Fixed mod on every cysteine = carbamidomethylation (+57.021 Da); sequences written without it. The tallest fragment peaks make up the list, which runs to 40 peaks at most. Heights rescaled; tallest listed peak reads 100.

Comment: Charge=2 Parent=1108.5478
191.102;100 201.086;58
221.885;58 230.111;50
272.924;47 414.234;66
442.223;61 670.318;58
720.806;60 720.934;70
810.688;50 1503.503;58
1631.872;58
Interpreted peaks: 670.318 y5, 201.086 b2 +EA
Peptide: EAM[+15.9949]FALPAEKKWQIYCSK, probability 0.55

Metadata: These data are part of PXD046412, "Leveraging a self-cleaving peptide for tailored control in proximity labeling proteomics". Sample origin: Homo sapiens. Sample conditions: material: cells; extract: streptavidin pull-down of biotinylated proteins. Cleavage enzyme: trypsin. The instrument used was Q Exactive HF. Fragment m/z values are singly charged equivalents where a charge could be assigned, and as recorded otherwise.